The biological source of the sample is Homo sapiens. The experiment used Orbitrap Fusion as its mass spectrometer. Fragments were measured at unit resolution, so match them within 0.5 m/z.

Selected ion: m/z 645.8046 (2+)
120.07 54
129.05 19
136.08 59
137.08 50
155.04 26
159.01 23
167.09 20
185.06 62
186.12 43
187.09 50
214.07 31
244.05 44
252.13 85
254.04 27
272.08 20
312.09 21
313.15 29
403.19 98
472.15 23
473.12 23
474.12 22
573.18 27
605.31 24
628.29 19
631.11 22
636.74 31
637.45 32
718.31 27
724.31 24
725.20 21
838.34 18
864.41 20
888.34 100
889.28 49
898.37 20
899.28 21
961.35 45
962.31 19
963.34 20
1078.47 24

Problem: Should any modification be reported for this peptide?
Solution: Yes, namely a heavy SILAC label on R2 and a heavy SILAC label on R10.

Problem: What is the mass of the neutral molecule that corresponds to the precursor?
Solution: The calculation (m/z − 1.00728) × 2 returns 1289.595 Da.

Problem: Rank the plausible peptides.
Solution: YR(+10)NELSDMSR(+10)
Confidence: high, 99%
Alternatives: none

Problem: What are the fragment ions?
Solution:
y1-H2O	167.09
y1	185.06
y2-H2O	254.04
y2	272.08
b2-H2O	312.09
b2-NH3	313.15
y3	403.19
y8-H2O 2+	472.15
b4	573.18
y5	605.31
precursor-H2O 2+	636.74
y6	718.31
b7	888.34
b7 iso1	889.28
y8	961.35
y8 iso1	962.31
a9	1078.47

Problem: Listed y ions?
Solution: y1, y2, y3, y5, y6 and y8.